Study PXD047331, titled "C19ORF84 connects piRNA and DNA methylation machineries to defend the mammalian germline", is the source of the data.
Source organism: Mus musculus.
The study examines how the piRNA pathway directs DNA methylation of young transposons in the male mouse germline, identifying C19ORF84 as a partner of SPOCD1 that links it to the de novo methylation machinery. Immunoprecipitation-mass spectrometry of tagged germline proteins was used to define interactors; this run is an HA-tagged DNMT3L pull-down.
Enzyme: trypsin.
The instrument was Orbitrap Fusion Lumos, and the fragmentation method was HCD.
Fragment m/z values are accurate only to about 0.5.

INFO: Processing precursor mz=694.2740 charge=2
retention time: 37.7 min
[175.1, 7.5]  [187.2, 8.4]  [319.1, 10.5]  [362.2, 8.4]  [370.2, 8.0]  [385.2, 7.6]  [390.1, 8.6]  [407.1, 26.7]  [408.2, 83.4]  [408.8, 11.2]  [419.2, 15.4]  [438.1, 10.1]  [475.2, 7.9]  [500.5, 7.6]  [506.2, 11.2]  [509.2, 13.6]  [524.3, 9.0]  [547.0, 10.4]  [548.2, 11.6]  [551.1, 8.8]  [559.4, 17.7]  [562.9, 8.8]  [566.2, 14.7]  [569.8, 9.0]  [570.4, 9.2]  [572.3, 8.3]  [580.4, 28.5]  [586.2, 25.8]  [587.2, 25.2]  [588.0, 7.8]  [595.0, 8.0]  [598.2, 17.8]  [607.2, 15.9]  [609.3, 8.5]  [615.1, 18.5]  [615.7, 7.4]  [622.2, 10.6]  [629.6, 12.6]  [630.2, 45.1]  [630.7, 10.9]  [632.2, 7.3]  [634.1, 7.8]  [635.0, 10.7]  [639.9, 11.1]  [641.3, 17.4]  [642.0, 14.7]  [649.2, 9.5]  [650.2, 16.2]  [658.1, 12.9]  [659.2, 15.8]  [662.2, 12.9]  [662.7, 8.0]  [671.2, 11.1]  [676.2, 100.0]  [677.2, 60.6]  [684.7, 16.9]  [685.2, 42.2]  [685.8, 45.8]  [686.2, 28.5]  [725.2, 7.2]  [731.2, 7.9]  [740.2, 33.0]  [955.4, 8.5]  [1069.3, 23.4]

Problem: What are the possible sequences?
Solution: SAC[Carbamidomethyl]NSQSM[Oxidation]SPM[Oxidation]R
Chance of being right: 0.99
Alternative assignments: none in contention

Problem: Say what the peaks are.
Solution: [(630.2, "b6-18"), (685.2, "prec-18^2"), (740.2, "y6"), (1069.3, "y9"), (615.1, "y10^2"), (419.2, "y3"), (506.2, "y4"), (319.1, "b3"), (955.4, "y8"), (175.1, "y1")]

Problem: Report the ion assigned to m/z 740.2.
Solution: m/z 740.2 is labelled y6, which refers to the last 6 residues (SMSPMR), charge 1+.